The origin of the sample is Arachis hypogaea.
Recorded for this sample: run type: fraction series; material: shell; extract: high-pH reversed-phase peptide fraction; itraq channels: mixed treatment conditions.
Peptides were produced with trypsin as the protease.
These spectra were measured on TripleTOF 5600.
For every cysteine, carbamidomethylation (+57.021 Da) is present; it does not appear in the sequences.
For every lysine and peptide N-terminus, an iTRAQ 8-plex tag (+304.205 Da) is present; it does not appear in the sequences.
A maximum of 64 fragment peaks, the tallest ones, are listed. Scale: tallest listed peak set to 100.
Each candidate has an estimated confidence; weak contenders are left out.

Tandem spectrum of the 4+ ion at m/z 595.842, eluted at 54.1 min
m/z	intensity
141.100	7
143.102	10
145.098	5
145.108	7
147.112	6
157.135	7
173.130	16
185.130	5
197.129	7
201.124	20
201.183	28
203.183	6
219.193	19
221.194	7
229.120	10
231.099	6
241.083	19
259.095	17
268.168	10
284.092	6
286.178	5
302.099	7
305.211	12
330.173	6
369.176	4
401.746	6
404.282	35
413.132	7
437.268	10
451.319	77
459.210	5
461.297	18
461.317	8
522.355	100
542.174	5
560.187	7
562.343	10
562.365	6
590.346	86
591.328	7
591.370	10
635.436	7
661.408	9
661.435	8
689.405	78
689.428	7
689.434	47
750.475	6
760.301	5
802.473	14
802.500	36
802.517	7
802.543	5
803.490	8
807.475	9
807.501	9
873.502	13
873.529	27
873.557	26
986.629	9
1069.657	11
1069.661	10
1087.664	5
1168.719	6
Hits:
- VGEVIAITVEEEGDIAK | 99%
PTMs: only the fixed ones
Molecular formula: C91[13C]14H178N24[15N]2O35
Calculated monoisotopic mass: 2379.3358 Da
Share of listed intensity explained: 61%
Backbone bonds with an ion: 13 of 16
Protein match: Acetyltransferase component of pyruvate dehydrogenase complex (Ahy_B09g095838, A0A444XGN0)
Protein's organism: Arachis hypogaea
Residues the ladder does not order: V9-E12
Peak annotations: 157.135 (IA-28 internal), 173.130 (TV-28 internal), 185.130 (IA internal), 201.124 (TV internal), 229.120 (EV internal), 286.178 (AIT internal), 302.099 (EGD internal), 305.211 (whole tag), 404.282 (b1), 451.319 (y1), 459.210 (TVEE internal), 461.297 (b2), 522.355 (y2), 562.343 (a3), 590.346 (b3), 591.328 (precursor-18(4+)), 635.436 (y3), 689.405 (b4), 750.475 (y4), 802.500 (b5), 807.475 (y5), 873.529 (b6), 986.629 (b7), 1069.657 (b8-18), 1087.664 (b8), 1168.719 (b9-18)